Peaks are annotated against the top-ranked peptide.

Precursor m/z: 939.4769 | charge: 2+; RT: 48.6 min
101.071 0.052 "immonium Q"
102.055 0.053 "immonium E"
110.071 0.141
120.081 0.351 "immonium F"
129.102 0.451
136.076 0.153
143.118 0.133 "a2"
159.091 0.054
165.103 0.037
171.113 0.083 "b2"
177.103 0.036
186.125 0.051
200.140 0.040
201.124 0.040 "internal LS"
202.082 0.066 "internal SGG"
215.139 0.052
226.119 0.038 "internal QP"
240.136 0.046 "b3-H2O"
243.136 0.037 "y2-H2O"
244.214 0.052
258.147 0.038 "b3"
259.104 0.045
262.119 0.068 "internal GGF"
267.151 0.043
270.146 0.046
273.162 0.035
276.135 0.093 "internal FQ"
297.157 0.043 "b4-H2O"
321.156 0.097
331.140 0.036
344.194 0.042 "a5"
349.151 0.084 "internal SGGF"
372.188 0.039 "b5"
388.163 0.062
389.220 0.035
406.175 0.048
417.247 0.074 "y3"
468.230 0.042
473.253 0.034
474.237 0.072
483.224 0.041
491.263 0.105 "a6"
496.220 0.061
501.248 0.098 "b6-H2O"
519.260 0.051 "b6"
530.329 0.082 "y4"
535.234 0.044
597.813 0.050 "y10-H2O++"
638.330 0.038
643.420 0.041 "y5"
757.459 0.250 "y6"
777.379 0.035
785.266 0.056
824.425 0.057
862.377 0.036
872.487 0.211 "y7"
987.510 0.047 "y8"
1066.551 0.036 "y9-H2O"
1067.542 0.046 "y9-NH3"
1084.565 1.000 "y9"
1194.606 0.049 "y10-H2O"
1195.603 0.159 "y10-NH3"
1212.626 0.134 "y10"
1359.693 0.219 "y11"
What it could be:
1) GLSGGFFQPDDNLLRLE | 0.99
Modified residues: none | Elemental formula: C84H128N22O27 | Matched intensity: 66% | Cleavages seen: 12 of 16 | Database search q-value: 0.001

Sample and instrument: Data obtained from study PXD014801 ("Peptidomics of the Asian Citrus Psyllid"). Taxonomy: Diaphorina citri. No protease step here; the peptides were measured undigested. Instrument for these spectra: Orbitrap Fusion Lumos.